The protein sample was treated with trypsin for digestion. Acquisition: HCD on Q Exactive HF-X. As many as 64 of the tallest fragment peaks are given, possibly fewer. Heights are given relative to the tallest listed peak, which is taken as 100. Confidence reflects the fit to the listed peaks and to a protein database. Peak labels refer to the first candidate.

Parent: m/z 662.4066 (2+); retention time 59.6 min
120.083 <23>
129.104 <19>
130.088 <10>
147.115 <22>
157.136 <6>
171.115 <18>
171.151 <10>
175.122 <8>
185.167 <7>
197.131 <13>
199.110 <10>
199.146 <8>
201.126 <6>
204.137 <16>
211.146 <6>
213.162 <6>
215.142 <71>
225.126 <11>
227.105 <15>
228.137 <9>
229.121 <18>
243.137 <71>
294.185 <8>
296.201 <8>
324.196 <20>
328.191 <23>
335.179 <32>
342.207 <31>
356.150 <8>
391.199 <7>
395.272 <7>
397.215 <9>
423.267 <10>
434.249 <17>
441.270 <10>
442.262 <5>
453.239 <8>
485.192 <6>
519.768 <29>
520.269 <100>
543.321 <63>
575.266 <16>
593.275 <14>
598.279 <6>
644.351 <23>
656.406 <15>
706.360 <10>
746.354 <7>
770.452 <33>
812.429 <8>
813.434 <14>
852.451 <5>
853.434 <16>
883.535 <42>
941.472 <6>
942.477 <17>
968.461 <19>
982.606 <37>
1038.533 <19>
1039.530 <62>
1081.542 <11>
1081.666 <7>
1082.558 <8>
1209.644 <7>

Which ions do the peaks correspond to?
147.115 [y1 +K], 543.321 [y5], 656.406 [y6 +L], 770.452 [y7 +N], 883.535 [y8 +L], 982.606 [y9 +V], 1081.666 [y10 +V], 243.137 [b2 +EL], 342.207 [b3 +V], 129.104 [y1-H2O], 130.088 [y1-NH3], 225.126 [b2-H2O], 324.196 [b3-H2O], 423.267 [b4-H2O], 215.142 [a2], 397.215 [internal-PGLE]

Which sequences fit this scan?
{"ELVVLNLPGLEK": "99%"}

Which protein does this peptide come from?
Lactate dehydrogenase (RAK27_16760, A0AAW9K6J4, Carnobacterium maltaromaticum), residues 33 to 44.

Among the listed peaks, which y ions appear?
y1, y5, y6, y7, y8, y9 and y10.